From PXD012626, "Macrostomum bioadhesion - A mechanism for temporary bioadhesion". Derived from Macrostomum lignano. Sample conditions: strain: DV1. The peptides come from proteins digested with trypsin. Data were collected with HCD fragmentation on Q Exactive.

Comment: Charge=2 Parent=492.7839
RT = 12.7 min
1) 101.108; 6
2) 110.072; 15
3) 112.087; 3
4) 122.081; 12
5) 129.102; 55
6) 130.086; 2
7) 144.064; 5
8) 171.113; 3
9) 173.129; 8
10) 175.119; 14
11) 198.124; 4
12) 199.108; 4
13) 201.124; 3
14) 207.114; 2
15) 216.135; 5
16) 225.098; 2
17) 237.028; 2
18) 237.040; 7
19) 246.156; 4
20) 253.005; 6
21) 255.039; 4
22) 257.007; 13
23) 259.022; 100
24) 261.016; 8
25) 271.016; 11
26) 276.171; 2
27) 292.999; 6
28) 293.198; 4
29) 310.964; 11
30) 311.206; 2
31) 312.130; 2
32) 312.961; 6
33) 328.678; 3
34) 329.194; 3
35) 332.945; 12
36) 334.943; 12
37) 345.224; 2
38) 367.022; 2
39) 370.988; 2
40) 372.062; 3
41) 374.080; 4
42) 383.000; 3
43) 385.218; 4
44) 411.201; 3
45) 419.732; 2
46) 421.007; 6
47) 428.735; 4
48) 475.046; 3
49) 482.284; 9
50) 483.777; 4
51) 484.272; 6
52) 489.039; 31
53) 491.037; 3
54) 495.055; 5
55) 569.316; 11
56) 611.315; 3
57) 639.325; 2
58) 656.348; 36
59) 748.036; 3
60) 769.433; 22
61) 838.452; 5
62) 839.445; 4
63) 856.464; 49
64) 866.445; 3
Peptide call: KSISSHVAR
Confidence in the match: 0.99
Also possible: -
Theoretical neutral mass: 983.5512 Da
Error: +2.0 ppm
Backbone bonds with an ion: 8 of 8
Stretches of unproven order: none
Fragment assignments:
1) 101.108; 6 "a1"
2) 110.072; 15 "Imm-H"
3) 112.087; 3 "Imm-R-NH3"
4) 122.081; 12 "n/a"
5) 129.102; 55 "n/a"
6) 130.086; 2 "n/a"
7) 144.064; 5 "n/a"
8) 171.113; 3 "n/a"
9) 173.129; 8 "n/a"
10) 175.119; 14 "y1"
11) 198.124; 4 "b2-H2O"
12) 199.108; 4 "b2-NH3"
13) 201.124; 3 "n/a"
14) 207.114; 2 "n/a"
15) 216.135; 5 "b2"
16) 225.098; 2 "n/a"
17) 237.028; 2 "n/a"
18) 237.040; 7 "n/a"
19) 246.156; 4 "y2"
20) 253.005; 6 "n/a"
21) 255.039; 4 "n/a"
22) 257.007; 13 "n/a"
23) 259.022; 100 "n/a"
24) 261.016; 8 "n/a"
25) 271.016; 11 "n/a"
26) 276.171; 2 "n/a"
27) 292.999; 6 "n/a"
28) 293.198; 4 "n/a"
29) 310.964; 11 "n/a"
30) 311.206; 2 "b3-H2O"
31) 312.130; 2 "internal-SSH"
32) 312.961; 6 "n/a"
33) 328.678; 3 "y6^2+"
34) 329.194; 3 "n/a"
35) 332.945; 12 "n/a"
36) 334.943; 12 "n/a"
37) 345.224; 2 "y3"
38) 367.022; 2 "n/a"
39) 370.988; 2 "n/a"
40) 372.062; 3 "n/a"
41) 374.080; 4 "n/a"
42) 383.000; 3 "n/a"
43) 385.218; 4 "y7^2+"
44) 411.201; 3 "internal-SSHV"
45) 419.732; 2 "y8-H2O^2+"
46) 421.007; 6 "n/a"
47) 428.735; 4 "y8^2+"
48) 475.046; 3 "n/a"
49) 482.284; 9 "y4"
50) 483.777; 4 "p-H2O^2+"
51) 484.272; 6 "p-NH3^2+"
52) 489.039; 31 "n/a"
53) 491.037; 3 "n/a"
54) 495.055; 5 "n/a"
55) 569.316; 11 "y5"
56) 611.315; 3 "n/a"
57) 639.325; 2 "y6-NH3"
58) 656.348; 36 "y6"
59) 748.036; 3 "n/a"
60) 769.433; 22 "y7"
61) 838.452; 5 "y8-H2O"
62) 839.445; 4 "y8-NH3"
63) 856.464; 49 "y8"
64) 866.445; 3 "n/a"